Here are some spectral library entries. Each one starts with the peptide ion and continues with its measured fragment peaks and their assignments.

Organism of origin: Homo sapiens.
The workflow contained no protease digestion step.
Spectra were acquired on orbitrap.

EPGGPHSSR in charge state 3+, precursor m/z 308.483
m/z 697.3446; height 100; assignment y(7) | m/z 583.3003; height 40; assignment y(5) | m/z 70.0637; height 40; assignment immonium P | m/z 259.9105; height 26 | m/z 181.0976; height 25 | m/z 209.0927; height 24; assignment b(2)-18
m/z 794.3923; height 21; assignment y(8) | m/z 145.1233; height 17 | m/z 486.2427; height 16; assignment y(4) | m/z 640.3170; height 14; assignment y(6) | m/z 122.0818; height 12 | m/z 261.8896; height 10
m/z 289.9534; height 10 | m/z 104.0713; height 9 | m/z 279.0958; height 9 | m/z 279.9005; height 9 | m/z 276.8740; height 9 | m/z 250.9535; height 8
m/z 84.0448; height 8; assignment immonium E-18 | m/z 249.0850; height 8 | m/z 243.6248; height 8; assignment y(4)(2+) | m/z 326.9129; height 8 | m/z 776.3795; height 7; assignment y(8)-18 | m/z 181.9335; height 7
m/z 218.0602; height 7 | m/z 263.9058; height 6 | m/z 614.8563; height 5 | m/z 116.0711; height 5 | m/z 117.0916; height 5 | m/z 382.8720; height 5
m/z 74.0609; height 4 | m/z 175.1189; height 4; assignment y(1) | m/z 199.9437; height 4 | m/z 201.1131; height 3 | m/z 110.0720; height 3; assignment immonium H | m/z 340.1680; height 3; assignment y(7)-18(2+)
m/z 283.1461; height 3; assignment y(5)-18(2+) | m/z 290.1599; height 3 | m/z 471.2513; height 2 | m/z 151.9773; height 2 | m/z 258.8638; height 2 | m/z 303.9937; height 2
m/z 194.9272; height 2 | m/z 272.9064; height 2 | m/z 343.1830; height 2 | m/z 831.4009; height 2 | m/z 231.0340; height 2 | m/z 514.7677; height 2
m/z 209.6131; height 2 | m/z 397.7007; height 2; assignment y(8)(2+) | m/z 155.0822; height 2; assignment int PG | m/z 268.9636; height 1 | m/z 72.0815; height 1 | m/z 161.9973; height 1
m/z 366.1968; height 1 | m/z 137.8835; height 1 | m/z 112.0877; height 1; assignment immonium R-17 | m/z 386.1984; height 1 | m/z 207.1249; height 1 | m/z 102.0556; height 1; assignment a(1)
m/z 336.6534; height 1 | m/z 212.1033; height 1; assignment int PGG | m/z 194.0914; height 1 | m/z 327.1328; height 1 | m/z 251.0034; height 1 | m/z 179.0494; height 1
m/z 87.0557; height 1 | m/z 98.0608; height 1
Probability correct: 0.99

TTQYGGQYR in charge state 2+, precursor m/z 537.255
m/z 1073.5170; height 100 | m/z 659.3845; height 69 | m/z 743.3470; height 42; assignment y(6) | m/z 580.2859; height 37; assignment y(5) | m/z 853.3966; height 27 | m/z 644.3522; height 25
m/z 871.4032; height 25; assignment y(7) | m/z 86.0971; height 20 | m/z 101.0715; height 16; assignment immonium Q | m/z 599.1158; height 16 | m/z 173.1292; height 13 | m/z 1056.5228; height 12
m/z 299.0621; height 11 | m/z 185.0923; height 11; assignment b(2)-18 | m/z 201.1241; height 11 | m/z 175.1189; height 10; assignment y(1) | m/z 284.1230; height 10 | m/z 854.3772; height 9; assignment y(7)-17
m/z 643.3496; height 9 | m/z 302.1355; height 8 | m/z 129.1026; height 8 | m/z 773.3909; height 8 | m/z 203.1027; height 8; assignment b(2) | m/z 523.2623; height 7; assignment y(4)
m/z 130.0866; height 7 | m/z 473.2487; height 7 | m/z 110.0720; height 7 | m/z 213.0871; height 6 | m/z 626.3228; height 6 | m/z 84.0428; height 6
m/z 843.4888; height 6 | m/z 175.1067; height 5; assignment a(2) | m/z 416.0404; height 5 | m/z 528.2781; height 5 | m/z 157.0973; height 5 | m/z 629.3574; height 5
m/z 167.0559; height 5 | m/z 204.0481; height 5 | m/z 183.1132; height 4 | m/z 321.1551; height 4; assignment y(2)-17 | m/z 84.0813; height 4 | m/z 487.7708; height 4
m/z 625.3181; height 4 | m/z 247.1071; height 4 | m/z 459.2209; height 4 | m/z 313.1496; height 4; assignment b(3)-18 | m/z 136.0753; height 4; assignment immonium Y | m/z 338.1812; height 4; assignment y(2)
m/z 187.1078; height 3 | m/z 102.0552; height 3 | m/z 886.4618; height 3 | m/z 189.0865; height 3 | m/z 772.4592; height 3 | m/z 505.7879; height 3
m/z 716.3849; height 3 | m/z 211.1071; height 3 | m/z 842.4158; height 3 | m/z 556.3207; height 3 | m/z 116.0704; height 3 | m/z 140.0705; height 3
m/z 186.1234; height 3 | m/z 195.0759; height 3 | m/z 240.0964; height 3 | m/z 112.0870; height 3; assignment immonium R-17 | m/z 239.1531; height 3 | m/z 238.1191; height 3
m/z 728.3730; height 3 | m/z 264.1347; height 3 | m/z 171.0761; height 3 | m/z 173.1037; height 3 | m/z 284.1595; height 2 | m/z 877.5035; height 2
m/z 727.3604; height 2 | m/z 216.0971; height 2 | m/z 506.2298; height 2 | m/z 147.1128; height 2 | m/z 493.2429; height 2 | m/z 223.1449; height 2
m/z 758.3569; height 2 | m/z 624.3118; height 2 | m/z 725.3541; height 2 | m/z 339.1692; height 2 | m/z 860.3446; height 2 | m/z 218.8443; height 2
m/z 825.4048; height 2 | m/z 161.0922; height 2 | m/z 215.1383; height 2 | m/z 844.4614; height 2 | m/z 387.2258; height 1 | m/z 519.2567; height 1
m/z 231.0975; height 1 | m/z 562.3298; height 1 | m/z 141.1024; height 1 | m/z 229.1173; height 1 | m/z 360.0268; height 1 | m/z 228.1337; height 1
m/z 243.1337; height 1 | m/z 314.6584; height 1 | m/z 870.3668; height 1 | m/z 415.0342; height 1
Probability correct: 0.99

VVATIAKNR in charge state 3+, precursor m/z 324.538
m/z 72.0818; height 100; assignment immonium V | m/z 488.2949; height 52; assignment y(4) | m/z 601.3788; height 48; assignment y(5) | m/z 702.4283; height 48; assignment y(6) | m/z 773.4714; height 41; assignment y(7) | m/z 171.1496; height 29; assignment a(2)
m/z 86.0970; height 24; assignment immonium L/I | m/z 417.2576; height 15; assignment y(3) | m/z 872.5332; height 11; assignment y(8) | m/z 755.4530; height 11; assignment y(7)-18 | m/z 187.1443; height 9; assignment int TI-28 | m/z 171.1131; height 9; assignment int VA
m/z 143.1186; height 8; assignment int VA-28 | m/z 173.0925; height 8; assignment int AT | m/z 145.0975; height 7; assignment int AT-28 | m/z 129.1027; height 7 | m/z 263.1035; height 6 | m/z 712.4083; height 6
m/z 684.4176; height 6; assignment y(6)-18 | m/z 175.1195; height 5; assignment y(1) | m/z 197.1293; height 5; assignment int TI-18 | m/z 74.0607; height 5; assignment immonium T | m/z 268.1658; height 5; assignment int ATI-18 | m/z 199.1443; height 5; assignment b(2)
m/z 377.1835; height 4 | m/z 854.5239; height 4; assignment y(8)-18 | m/z 70.0649; height 4 | m/z 289.1626; height 4; assignment y(2) | m/z 254.1507; height 3; assignment int VAT-18 | m/z 272.1614; height 3; assignment int VAT
m/z 100.0765; height 3 | m/z 471.2679; height 3; assignment y(4)-17 | m/z 101.9493; height 3 | m/z 215.1396; height 3; assignment int TI | m/z 188.0923; height 3 | m/z 166.0861; height 2
m/z 244.6511; height 2; assignment y(4)(2+) | m/z 163.1331; height 2 | m/z 122.0817; height 2 | m/z 145.1229; height 2 | m/z 286.1768; height 2; assignment int ATI | m/z 127.0868; height 2
m/z 306.0582; height 2 | m/z 84.0453; height 2 | m/z 84.0815; height 2; assignment immonium K-17 | m/z 127.1118; height 2 | m/z 287.2085; height 1 | m/z 364.7192; height 1
m/z 159.0766; height 1 | m/z 183.1009; height 1 | m/z 280.1547; height 1 | m/z 306.1099; height 1 | m/z 339.2440; height 1
Probability correct: 0.99